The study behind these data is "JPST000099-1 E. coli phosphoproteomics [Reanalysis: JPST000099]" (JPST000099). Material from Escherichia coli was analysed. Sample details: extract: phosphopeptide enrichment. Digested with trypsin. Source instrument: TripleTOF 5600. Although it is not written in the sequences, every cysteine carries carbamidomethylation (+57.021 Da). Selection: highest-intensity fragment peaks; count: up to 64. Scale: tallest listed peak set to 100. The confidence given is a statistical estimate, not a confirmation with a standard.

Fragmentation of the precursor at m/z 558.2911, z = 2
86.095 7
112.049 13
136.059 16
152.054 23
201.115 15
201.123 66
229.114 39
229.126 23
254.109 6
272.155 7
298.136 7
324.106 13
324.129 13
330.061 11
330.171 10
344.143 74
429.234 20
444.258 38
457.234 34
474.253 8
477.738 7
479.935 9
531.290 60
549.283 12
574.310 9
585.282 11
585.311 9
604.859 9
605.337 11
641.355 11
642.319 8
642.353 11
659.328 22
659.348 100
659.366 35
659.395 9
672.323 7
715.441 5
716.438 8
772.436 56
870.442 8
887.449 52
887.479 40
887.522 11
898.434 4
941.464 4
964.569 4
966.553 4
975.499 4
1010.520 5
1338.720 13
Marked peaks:
444.258 y4
531.290 y5
659.348 y6
330.171 y6^2
772.436 y7
887.449 y8
229.114 b2
344.143 b3
457.234 b4
585.282 b5
672.323 b6
941.464 b9
229.126 y2-17
642.319 y6-17
870.442 y8-17
201.123 a2
429.234 a4
549.283 precursor-18^2
86.095 imm L/I
Top hit: DIDIQSPTAR, 0.99
Modified residues: none
Elemental formula: C46H78N14O18
Calculated mass: 1114.5619 Da
Error: +5.2 ppm
Explained intensity: 63%
Backbone bonds with an ion: 6 of 9
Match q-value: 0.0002
From protein: Elongation factor P-like protein (yeiP, P0A6P0)
Location: 24-33
Precursor neutral mass: 1114.568 Da